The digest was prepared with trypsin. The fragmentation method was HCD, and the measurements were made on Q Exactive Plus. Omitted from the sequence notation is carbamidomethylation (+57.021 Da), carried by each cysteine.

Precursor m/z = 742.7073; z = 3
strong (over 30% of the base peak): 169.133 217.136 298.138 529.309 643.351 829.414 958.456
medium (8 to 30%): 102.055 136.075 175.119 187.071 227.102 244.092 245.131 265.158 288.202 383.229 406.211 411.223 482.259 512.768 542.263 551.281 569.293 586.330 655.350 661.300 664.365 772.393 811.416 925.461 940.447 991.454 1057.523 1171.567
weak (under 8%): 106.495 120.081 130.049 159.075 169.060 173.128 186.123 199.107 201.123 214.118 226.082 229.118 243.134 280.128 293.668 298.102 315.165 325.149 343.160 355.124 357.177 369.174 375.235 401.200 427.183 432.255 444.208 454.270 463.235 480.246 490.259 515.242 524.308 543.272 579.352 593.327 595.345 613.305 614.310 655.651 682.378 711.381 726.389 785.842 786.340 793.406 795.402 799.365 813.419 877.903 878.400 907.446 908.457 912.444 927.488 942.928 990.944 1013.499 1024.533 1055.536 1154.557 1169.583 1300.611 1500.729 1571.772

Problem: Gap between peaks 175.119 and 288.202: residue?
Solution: Gap 113.083: leucine or isoleucine (L/I), residue mass 113.084.

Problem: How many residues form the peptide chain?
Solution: Length: 22 residues.

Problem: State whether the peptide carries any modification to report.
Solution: Modifications to report: none.

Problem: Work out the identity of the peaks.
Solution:
175.119 y1
288.202 y2
375.235 y3
432.255 y4
529.309 y5
265.158 y5++
586.330 y6
293.668 y6++
643.351 y7
772.393 y8
829.414 y9
958.456 y10
1057.523 y11
1171.567 y12
1300.611 y13
1500.729 y15
1571.772 y16
245.131 b2
542.263 b5
655.350 b6
726.389 b7
813.419 b8
1055.536 b10
1169.583 b11
940.447 y10-H2O
795.402 b8-H2O
217.136 a2
159.075 internal AS
169.060 internal EG-H2O
173.128 internal SI-CO
186.123 internal NV-CO
187.071 internal EG
199.107 internal PE-CO
201.123 internal SI
214.118 internal NV
226.082 internal EN-H2O
227.102 internal PE
229.118 internal VE
243.134 internal IE
244.092 internal EN
280.128 internal PEA-H2O
298.138 internal PEA
325.149 internal ENV-H2O
343.160 internal ENV
357.177 internal IEN
401.200 internal ASIE
411.223 internal PEAI
444.208 internal SIEN
482.259 internal PEAIA
569.293 internal PEAIAS
102.055 imm E

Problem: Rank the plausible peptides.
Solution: LMPEAIASIENVEGEGGPGSLR
Assignment confidence: almost certain, 99%

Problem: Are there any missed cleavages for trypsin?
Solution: Missed sites: 0.

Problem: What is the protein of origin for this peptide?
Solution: Bet v I/Major latex protein domain-containing protein (AXG93_4776s1200, A0A176VV36), residues 31 to 52.